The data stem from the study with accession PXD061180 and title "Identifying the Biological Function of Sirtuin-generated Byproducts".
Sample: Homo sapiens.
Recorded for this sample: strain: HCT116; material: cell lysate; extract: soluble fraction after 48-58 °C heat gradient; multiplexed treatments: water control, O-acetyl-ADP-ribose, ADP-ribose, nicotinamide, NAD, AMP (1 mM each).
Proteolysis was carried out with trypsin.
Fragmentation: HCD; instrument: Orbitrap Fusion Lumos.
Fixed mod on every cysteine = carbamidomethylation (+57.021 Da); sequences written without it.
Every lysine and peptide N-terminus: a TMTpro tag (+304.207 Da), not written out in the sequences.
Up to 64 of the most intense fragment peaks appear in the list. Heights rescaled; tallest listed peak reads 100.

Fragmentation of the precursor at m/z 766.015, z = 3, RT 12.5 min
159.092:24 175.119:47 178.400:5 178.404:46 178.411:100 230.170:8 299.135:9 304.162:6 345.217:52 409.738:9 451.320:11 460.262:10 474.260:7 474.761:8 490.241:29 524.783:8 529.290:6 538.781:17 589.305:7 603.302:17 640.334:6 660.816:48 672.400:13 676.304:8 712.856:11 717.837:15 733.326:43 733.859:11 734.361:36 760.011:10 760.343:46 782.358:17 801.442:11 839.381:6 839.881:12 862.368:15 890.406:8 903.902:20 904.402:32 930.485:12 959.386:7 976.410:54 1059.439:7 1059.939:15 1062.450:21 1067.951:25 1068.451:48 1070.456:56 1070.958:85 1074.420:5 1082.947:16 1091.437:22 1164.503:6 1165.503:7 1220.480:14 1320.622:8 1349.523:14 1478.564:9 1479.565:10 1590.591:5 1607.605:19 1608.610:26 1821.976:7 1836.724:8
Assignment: RLDEEEEDNEGGEWER (very strong, 99%)
Calculated monoisotopic mass: 2295.0212 Da | Intensity explained: 55% | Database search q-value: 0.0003 | From protein: Eukaryotic translation initiation factor 3 subunit C (EIF3C, Q99613) | Residues: 288-303 | Neutral mass: 2295.023 Da | Order not shown by the fragments: R1-D3
Fragment annotation: y1 175.119, y2 304.162, y3 490.241, y5 676.304, y6 733.326, y7 862.368, y8 976.410, y9 1091.437, y10 1220.480, y11 1349.523, y12 1478.564, y13 1607.605, b3(2+) 345.217, b4(2+) 409.738, b5(2+) 474.260, b6(2+) 538.781, b7(2+) 603.302, b8 1320.622, b8(2+) 660.816, b9(2+) 717.837, b10(2+) 782.358, b12(2+) 839.381, b13(2+) 903.902, y8-NH3 959.386, y9-NH3 1074.420, y13-NH3 1590.591, b3-NH3 672.400, b4-NH3 801.442, b5-NH3 930.485, prec-H2O(3+) 760.011, prec-NH3(3+) 760.343, Imm-W 159.092, b5(2+) iso1 474.761, b12(2+) iso1 839.881, b13(2+) iso1 904.402, y12 iso1 1479.565, y13 iso1 1608.610